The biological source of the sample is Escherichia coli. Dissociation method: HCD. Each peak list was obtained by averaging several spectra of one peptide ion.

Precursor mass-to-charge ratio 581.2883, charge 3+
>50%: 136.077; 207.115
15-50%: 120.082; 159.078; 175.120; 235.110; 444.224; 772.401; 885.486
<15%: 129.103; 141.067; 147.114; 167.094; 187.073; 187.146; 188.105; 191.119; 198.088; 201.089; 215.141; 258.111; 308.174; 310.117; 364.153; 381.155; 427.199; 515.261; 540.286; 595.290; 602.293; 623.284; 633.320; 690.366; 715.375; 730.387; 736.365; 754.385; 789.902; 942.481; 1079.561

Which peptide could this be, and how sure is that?
YAEIADH(cam)LGLSAPGDR (prob. 0.98)

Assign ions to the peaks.
136.077 immonium Y; 141.067 int SA-H2O; 159.078 int SA; 175.120 y1; 187.073 int AD; 201.089 int AE; 207.115 a2; 235.110 b2; 308.174 int H(cam)L; 310.117 int DH(cam); 364.153 b3; 381.155 int ADH(cam); 427.199 y4-NH3; 444.224 y4; 515.261 y5; 540.286 y10^2; 602.293 y6; 633.320 y12^2; 715.375 y7; 754.385 y14^2; 772.401 y8; 789.902 y15^2; 885.486 y9; 1079.561 y10

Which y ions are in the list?
y1, y4, y5, y6, y7, y8, y9, y10, y12, y14 and y15.

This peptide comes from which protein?
Bifunctional aldehyde-alcohol dehydrogenase AdhE (adhE, P0A9Q7), residues 775 to 790.